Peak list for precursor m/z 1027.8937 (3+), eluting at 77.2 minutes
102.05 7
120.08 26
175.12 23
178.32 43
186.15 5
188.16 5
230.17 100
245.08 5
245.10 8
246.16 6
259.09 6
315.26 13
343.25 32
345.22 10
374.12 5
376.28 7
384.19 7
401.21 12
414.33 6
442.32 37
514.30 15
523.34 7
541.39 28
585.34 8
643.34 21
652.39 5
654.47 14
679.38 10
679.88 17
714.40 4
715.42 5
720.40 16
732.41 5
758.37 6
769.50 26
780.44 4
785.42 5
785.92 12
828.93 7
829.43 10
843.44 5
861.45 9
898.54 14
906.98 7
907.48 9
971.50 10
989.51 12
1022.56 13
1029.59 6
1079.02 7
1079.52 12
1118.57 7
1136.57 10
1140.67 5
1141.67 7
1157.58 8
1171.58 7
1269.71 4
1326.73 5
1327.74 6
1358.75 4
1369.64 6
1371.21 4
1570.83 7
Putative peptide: (tmt)-LVVLDEELEGVSPDELK(tmt)DELPER, 99%
Modified residues: a TMT 6/10/11-plex tag on the N-terminus and a TMT 6/10/11-plex tag on K17
Molecular formula: C130[13C]8H227N29[15N]2O47
Calculated monoisotopic mass: 3080.6535 Da
Error: +1.9 ppm
Intensity explained: 59%
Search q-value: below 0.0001
Protein match: Glia maturation factor beta (Gmfb, Q9CQI3)
Measured neutral mass: 3080.659 Da
Identified fragments:
| m/z | ion |
|---|---|
| 230.17 | cleaved tag |
| 442.32 | b2 |
| 343.25 | b1 |
| 541.39 | b3 |
| 769.50 | b5 |
| 175.12 | y1 |
| 643.34 | y5 |
| 514.30 | y4 |
| 898.54 | b6 |
| 654.47 | b4 |
| 315.26 | a1 |
| 401.21 | y3 |
| 679.38 | y9²⁺ |
| 971.50 | y15²⁺ |
| 829.43 | y12²⁺ 13C |
| 907.48 | y14²⁺ 13C |
| 384.19 | y3-NH3 |
| 828.93 | y12²⁺ |
| 1141.67 | b8 13C |
| 102.05 | immonium E |
| 906.98 | y14²⁺ |
| 758.37 | y6 |
| 1327.74 | b10 13C |
| 414.33 | a2 |
| 374.12 | int DEE |
| 785.42 | y11²⁺ |
| 1140.67 | b8 |
| 715.42 | int DELK(tmt) |
| 1326.73 | b10 |
| 1269.71 | b9 |

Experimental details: The specimen is from Mus musculus. The sample: strain: C57BL/6J; material: quadriceps muscle; extract: TiO2 phosphopeptide enrichment (acetyl-lysine flow-through); sex: male; mixed groups: young, aged, aged + Corylin, pooled reference. The sample was digested using trypsin. Which instrument? Orbitrap Fusion Lumos.